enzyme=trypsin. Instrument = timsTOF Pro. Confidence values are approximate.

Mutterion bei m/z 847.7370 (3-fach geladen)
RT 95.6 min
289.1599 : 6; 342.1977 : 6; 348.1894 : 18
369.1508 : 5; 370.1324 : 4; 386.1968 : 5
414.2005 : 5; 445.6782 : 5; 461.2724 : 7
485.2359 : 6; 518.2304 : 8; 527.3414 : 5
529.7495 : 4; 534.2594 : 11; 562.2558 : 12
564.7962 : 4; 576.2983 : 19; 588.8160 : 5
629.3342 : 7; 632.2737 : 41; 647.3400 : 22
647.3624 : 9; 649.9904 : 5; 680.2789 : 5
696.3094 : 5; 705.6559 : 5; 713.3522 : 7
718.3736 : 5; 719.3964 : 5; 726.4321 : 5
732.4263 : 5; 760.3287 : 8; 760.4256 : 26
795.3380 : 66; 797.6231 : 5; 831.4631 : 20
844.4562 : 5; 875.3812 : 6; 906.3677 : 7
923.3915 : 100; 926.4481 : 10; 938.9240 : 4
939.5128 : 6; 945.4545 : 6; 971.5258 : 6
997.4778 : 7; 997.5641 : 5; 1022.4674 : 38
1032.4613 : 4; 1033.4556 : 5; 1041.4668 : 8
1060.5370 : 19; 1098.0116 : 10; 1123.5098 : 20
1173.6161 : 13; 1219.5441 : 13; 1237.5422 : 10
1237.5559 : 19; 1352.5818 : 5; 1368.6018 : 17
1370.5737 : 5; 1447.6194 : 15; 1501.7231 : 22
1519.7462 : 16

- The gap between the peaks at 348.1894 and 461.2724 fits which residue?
  They sit 113.0830 apart, and that matches leucine or isoleucine (L/I) (residue mass 113.0841).

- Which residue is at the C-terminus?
  Arginine, i.e. R.

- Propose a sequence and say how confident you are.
  AYILDALADNIMNTVQYNNDNR [99%]

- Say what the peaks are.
  289.1599 y2 | 518.2304 y4 | 632.2737 y5 | 795.3380 y6 | 923.3915 y7 | 1022.4674 y8 | 1123.5098 y9 | 562.2558 y9^2 | 1237.5559 y10 | 1368.6018 y11 | 348.1894 b3 | 461.2724 b4 | 576.2983 b5 | 647.3400 b6 | 760.4256 b7 | 831.4631 b8 | 1060.5370 b10 | 1173.6161 b11 | 1519.7462 b14 | 906.3677 y7-17 | 1219.5441 y10-18 | 938.9240 y16-18^2 | 1032.4613 y18-17^2 | 629.3342 b6-18 | 1501.7231 b14-18 | 732.4263 a7 | 414.2005 int LADN

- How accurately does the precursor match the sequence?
  Against the calculated m/z of 847.7395, the error is -2.9 ppm.

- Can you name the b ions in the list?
  b3, b4, b5, b6, b7, b8, b10, b11 and b14.